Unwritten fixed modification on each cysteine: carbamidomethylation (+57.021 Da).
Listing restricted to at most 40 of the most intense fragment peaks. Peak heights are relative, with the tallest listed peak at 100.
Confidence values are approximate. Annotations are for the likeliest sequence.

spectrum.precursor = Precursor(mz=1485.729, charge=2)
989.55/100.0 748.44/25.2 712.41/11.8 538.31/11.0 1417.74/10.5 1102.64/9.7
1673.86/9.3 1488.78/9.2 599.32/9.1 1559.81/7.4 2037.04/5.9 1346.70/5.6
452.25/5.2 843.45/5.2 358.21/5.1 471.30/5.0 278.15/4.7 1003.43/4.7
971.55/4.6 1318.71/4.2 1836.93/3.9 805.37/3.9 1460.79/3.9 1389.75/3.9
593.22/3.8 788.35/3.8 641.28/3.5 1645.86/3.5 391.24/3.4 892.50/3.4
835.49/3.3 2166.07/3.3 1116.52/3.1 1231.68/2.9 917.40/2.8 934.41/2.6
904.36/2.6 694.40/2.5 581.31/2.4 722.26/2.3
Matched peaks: 278.15: y2 +MK | 391.24: y3 +I | 538.31: y4 +F | 748.44: y6 +PI | 892.50: y8 +GS | 989.55: y9 +P | 1102.64: y10 +I | 1231.68: y11 +E | 1346.70: y12 +S(+27.99) | 1417.74: y13 +A | 1488.78: y14 +A | 1559.81: y15 +A | 1673.86: y16 +N | 1836.93: y17 +Y | 2037.04: y19 +SL | 2166.07: y20 +E | 805.37: b7 | 934.41: b8 +E | 971.55: y9-H2O | 641.28: b6-NH3 | 788.35: b7-NH3 | 917.40: b8-NH3 | 1003.43: b9-H2O | 1116.52: b10-H2O | 358.21: int(PIF) | 452.25: int(PGSPI) | 471.30: int(PIFI) | 599.32: int(PGSPIF)
Interpretation: VLSEDNFESLYNAAAS(+27.99)EIPGSPIFIMK - high
Formula: C134H204N30O44S | Calculated monoisotopic mass: 2969.4368 Da | Matched intensity: 84% | Source protein: Biotin carboxylase (SMACR_09567, A0A8S8ZG96) | Protein positions: 257-283 | Protein's organism: Sordaria macrospora | Neutral mass: 2969.443 Da

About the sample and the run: Species sampled: Sordaria macrospora. Mycelium ground in liquid nitrogen, lysed, SDS-denatured; biotinylated proteins enriched on Strep-Tactin Sepharose, short SDS-PAGE, in-gel trypsin digest, C18 StageTips; nanoLC C18 50 cm, Q Exactive HF, HCD, label-free quantification (MaxQuant). Sample details: material: mycelium; medium: Sordaria Westergaard's medium with 50 nM biotin and 40 mg/L arginine; time: 4 days growth; treatment: biotin boost 10 µM, 30 min; extract: biotin affinity purification (Strep-Tactin). The protease used was trypsin. The experiment used Q Exactive HF as its mass spectrometer. Note that fragments of known charge are reported as if singly charged.